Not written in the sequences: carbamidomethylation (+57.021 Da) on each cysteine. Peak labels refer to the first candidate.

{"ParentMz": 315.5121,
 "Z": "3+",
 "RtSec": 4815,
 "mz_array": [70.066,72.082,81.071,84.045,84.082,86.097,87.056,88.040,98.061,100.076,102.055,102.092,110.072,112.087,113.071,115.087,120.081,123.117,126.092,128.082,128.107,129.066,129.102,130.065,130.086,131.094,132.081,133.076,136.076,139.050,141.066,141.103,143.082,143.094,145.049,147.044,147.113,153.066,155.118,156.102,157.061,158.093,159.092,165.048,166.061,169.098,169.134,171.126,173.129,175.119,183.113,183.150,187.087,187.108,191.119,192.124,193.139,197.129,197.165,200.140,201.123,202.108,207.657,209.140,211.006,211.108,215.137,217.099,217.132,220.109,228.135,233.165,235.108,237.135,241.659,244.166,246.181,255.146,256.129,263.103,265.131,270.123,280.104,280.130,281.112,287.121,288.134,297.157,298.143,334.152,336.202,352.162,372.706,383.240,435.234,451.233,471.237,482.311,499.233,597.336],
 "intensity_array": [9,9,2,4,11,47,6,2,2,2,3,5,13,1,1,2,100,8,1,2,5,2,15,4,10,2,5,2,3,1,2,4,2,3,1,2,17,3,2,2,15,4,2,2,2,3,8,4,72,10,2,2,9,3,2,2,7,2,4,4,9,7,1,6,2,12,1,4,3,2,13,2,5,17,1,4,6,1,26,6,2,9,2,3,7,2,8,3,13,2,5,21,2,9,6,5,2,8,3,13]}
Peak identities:
y1: 147.113
y2: 246.181
y3: 383.240
y3²⁺: 192.124
y4: 482.311
y4²⁺: 241.659
y5: 597.336
y6²⁺: 372.706
b2: 201.123
y1-H2O: 129.102
y1-NH3: 130.086
b2-H2O: 183.113
a2: 173.129
VH-CO internal: 209.140
FD-CO internal: 235.108
VH internal: 237.135
FD internal: 263.103
VHV internal: 336.202
DVH internal: 352.162
DVHV internal: 451.233
FDVH internal: 499.233
imm(V): 72.082
imm(K-NH3): 84.082
imm(L/I): 86.097
imm(D): 88.040
imm(H): 110.072
imm(F): 120.081
Leading candidate: SLFDVHVK
Estimated probability: 90%
Intensity explained: 57% | Cleavages seen: 6 of 7 | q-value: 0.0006 | Protein's organism: Caenorhabditis elegans | Neutral mass: 943.514 Da | Specificity: one end was not made by the enzyme

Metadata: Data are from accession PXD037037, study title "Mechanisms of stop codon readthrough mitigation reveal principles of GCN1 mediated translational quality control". The study's record names Caenorhabditis elegans and Homo sapiens. The protease used was trypsin. The spectra come from Q Exactive HF, and fragmentation was by HCD.